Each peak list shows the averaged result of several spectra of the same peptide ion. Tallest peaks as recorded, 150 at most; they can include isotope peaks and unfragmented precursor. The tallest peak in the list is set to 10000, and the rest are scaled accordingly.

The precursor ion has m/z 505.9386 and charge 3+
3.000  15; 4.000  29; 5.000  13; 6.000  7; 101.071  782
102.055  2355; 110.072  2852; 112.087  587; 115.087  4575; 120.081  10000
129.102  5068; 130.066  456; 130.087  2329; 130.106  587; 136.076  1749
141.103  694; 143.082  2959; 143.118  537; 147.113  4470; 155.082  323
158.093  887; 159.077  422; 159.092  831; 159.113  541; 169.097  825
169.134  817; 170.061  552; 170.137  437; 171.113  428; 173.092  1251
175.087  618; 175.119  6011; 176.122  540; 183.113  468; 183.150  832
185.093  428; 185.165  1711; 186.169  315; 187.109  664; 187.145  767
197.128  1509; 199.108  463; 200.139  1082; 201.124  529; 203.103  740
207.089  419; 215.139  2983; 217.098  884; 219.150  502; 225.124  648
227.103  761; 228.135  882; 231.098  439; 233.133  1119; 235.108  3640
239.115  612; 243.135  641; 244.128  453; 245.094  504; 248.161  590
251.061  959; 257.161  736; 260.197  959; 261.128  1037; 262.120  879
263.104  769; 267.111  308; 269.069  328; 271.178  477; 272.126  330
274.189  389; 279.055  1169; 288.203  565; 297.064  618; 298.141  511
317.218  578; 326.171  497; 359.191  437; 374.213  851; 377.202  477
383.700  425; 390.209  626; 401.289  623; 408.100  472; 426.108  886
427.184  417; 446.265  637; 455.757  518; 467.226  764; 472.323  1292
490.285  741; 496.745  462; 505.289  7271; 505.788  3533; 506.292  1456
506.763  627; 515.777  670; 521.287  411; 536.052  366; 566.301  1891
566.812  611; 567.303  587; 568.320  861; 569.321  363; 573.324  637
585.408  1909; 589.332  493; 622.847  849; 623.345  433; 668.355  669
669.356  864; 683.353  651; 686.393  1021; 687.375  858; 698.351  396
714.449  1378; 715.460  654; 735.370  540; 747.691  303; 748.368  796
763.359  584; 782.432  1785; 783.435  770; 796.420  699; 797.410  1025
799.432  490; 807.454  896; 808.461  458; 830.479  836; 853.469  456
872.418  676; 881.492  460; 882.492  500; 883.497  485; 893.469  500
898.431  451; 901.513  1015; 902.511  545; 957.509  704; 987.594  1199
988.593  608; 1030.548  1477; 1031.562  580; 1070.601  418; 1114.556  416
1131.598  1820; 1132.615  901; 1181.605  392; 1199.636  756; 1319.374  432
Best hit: AAELTEALRDEGLK [very high]
Molecular formula: C64H110N18O24
Share of listed intensity explained: 27%
Source protein: Iron-sulfur cluster assembly protein SufD (sufD, P77689)
Organism: Escherichia coli
Labelled peaks:
y1-H2O 129.102
a2 115.087
y1 147.113
b2 143.082
imm(E) 102.055
y1-NH3 130.087
y10(2+) 566.301
y10 1131.598
y9 1030.548
y8 901.513
y2 260.197
y10 iso1 1132.615
y12(2+) 687.375
y11(2+) 622.847
y7 830.479
y9(2+) 515.777
y4 446.265
y10(2+) iso1 566.812
y1-H2O iso1 130.106
imm(R-NH3) 112.087
y9 iso1 1031.562
y3 317.218
y8 iso1 902.511
y3(2+) 159.113
b8 799.432
a3 244.128
y6(2+) 359.191
y11(2+) iso1 623.345
y10-NH3 1114.556
b11-H2O 1181.605
b3 272.126

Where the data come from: The sample was prepared from Escherichia coli. Fragmentation used: HCD.